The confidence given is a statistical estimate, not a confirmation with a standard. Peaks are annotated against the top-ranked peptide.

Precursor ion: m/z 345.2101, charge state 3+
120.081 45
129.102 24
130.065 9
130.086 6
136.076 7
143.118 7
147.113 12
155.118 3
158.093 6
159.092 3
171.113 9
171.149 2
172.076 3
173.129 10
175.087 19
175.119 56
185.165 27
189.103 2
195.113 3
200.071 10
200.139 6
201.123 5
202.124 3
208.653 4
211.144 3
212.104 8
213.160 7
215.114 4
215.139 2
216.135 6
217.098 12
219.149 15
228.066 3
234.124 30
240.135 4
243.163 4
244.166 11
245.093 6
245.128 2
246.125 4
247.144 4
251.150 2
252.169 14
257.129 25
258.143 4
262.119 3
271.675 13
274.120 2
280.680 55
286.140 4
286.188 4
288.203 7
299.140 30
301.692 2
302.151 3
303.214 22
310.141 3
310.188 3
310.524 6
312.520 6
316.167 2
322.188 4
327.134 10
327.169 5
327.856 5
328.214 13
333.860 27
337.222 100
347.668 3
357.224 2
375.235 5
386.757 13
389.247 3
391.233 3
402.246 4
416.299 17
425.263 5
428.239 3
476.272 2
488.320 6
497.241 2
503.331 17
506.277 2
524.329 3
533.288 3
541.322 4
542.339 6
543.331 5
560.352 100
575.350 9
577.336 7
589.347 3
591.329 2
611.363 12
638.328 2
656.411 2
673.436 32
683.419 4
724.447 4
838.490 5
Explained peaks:
175.12	y1
303.21	y2
416.30	y3
208.65	y3^2
503.33	y4
252.17	y4^2
560.35	y5
280.68	y5^2
673.44	y6
337.22	y6^2
386.76	y7^2
262.12	b2
158.09	y1-17
286.19	y2-17
200.14	y3-17^2
243.16	y4-18^2
542.34	y5-18
543.33	y5-17
271.68	y5-18^2
656.41	y6-17
328.21	y6-18^2
245.09	b2-17
234.12	a2
143.12	int(LG-28)
171.11	int(LG)
173.13	int(SI-28)
185.17	int(VL-28)
201.12	int(SI)
213.16	int(VL)
219.15	int(FV-28)
247.14	int(FV)
120.08	immonium F
Top candidate: NFVLGSIKR
Est. probability: 0.99
Elemental formula: C47H80N14O12; Share of listed intensity explained: 61%; Species: Mus musculus; Measured neutral mass: 1032.608 Da

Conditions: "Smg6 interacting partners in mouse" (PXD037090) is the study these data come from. The biological source of the sample is Mus musculus. Sample conditions: material: chromatoid body from testis; genotype: control (Smg6 floxed, Ngn3-Cre negative); extract: DDX4 immunoprecipitation (chromatoid body isolation). Peptides were generated by digestion with trypsin. The fragmentation method was HCD, and the measurements were made on LTQ Orbitrap Elite.